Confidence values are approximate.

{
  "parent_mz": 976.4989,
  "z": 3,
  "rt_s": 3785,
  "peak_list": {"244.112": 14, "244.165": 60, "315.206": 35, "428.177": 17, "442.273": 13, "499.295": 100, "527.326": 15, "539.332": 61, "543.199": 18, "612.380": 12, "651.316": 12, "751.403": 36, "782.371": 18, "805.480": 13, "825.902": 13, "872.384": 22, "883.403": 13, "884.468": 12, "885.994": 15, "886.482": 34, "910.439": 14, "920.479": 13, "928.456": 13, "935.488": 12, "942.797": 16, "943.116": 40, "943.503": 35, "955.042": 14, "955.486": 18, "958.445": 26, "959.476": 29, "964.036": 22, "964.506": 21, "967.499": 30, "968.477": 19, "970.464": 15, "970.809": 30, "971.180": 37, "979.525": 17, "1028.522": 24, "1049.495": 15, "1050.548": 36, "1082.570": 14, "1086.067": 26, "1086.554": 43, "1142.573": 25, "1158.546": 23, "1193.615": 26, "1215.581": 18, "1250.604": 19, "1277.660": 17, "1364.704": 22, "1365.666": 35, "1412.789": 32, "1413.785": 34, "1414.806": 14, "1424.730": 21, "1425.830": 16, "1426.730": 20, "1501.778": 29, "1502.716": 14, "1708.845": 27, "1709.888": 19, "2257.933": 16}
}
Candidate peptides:
  TPNDDTLDEGVGLVHSNIATEHIPSPAK, strong
Modifications: none
Calculated monoisotopic mass: 2926.4308 Da
Bonds covered: 13 of 27
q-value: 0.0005
Protein: Hydroxymethylglutaryl-CoA synthase, cytoplasmic (HMGCS1, Q01581)
Position in protein: 471-498
Observed mass: 2926.475 Da
Specificity: one end was not made by the enzyme
Stretches of unproven order: T1-D4, T6-L7, D8-E9, G10-V11, G12-V14, N17-I18, T20-H22, P24-S25, P26-K28
Peaks accounted for: 315.206 is y3, 428.177 is b4, 499.295 is y5, 543.199 is b5, 612.380 is y6, 751.403 is y14++, 782.371 is b15++, 885.994 is y17++, 964.036 is y19++, 970.464 is p-H2O+++, 970.809 is p-NH3+++, 979.525 is y9, 1050.548 is y10, 1086.067 is y21++, 1158.546 is b22++, 1277.660 is y12, 1364.704 is y13, 1501.778 is y14

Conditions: Species sampled: Homo sapiens. Sample conditions: strain: HK-2; material: cells. The digest was prepared with trypsin. Measured on Q Exactive (HCD).